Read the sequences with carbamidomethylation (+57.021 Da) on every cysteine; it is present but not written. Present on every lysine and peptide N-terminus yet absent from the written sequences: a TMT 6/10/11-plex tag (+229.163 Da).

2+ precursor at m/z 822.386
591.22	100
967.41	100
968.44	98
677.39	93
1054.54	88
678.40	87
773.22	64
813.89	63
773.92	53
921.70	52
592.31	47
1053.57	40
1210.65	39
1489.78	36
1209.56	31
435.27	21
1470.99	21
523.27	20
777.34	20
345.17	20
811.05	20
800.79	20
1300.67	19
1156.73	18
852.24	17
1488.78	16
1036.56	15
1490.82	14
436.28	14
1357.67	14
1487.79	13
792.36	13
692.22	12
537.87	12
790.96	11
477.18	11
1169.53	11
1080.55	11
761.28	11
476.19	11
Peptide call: DMDTCDLEFLR, 0.99
PTMs: only the fixed ones | Chemical formula: C66[13C]4H111N16[15N]O24S2 | Calculated mass: 1642.7534 Da | Explained intensity: 39% | Bond coverage: 8 of 10 | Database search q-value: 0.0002 | Order taken from the database: F9-R11
Peak annotations: 591.22 b(3)+ | 967.41 b(6)+ | 677.39 y(5)+ | 592.31 b(3)+ isotope | 1053.57 y(8)+ | 1209.56 b(8)+ | 435.27 y(3)+ | 345.17 b(1)+ | 852.24 b(5)+ | 1036.56 y(8)-NH3+ | 792.36 y(6)+ | 692.22 b(4)+ | 477.18 y(7)++ | 1080.55 b(7)+ | 476.19 b(2)+

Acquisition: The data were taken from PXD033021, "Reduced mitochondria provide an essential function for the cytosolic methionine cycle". The sample under study is from Paratrimastix pyriformis. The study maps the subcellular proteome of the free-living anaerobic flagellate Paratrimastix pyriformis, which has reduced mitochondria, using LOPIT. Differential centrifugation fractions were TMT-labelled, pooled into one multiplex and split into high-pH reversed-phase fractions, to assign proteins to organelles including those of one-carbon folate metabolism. The enzyme used for digestion was trypsin. Fragmentation was carried out by CID, with Orbitrap Fusion as the instrument. Fragment tolerance: 0.5 m/z.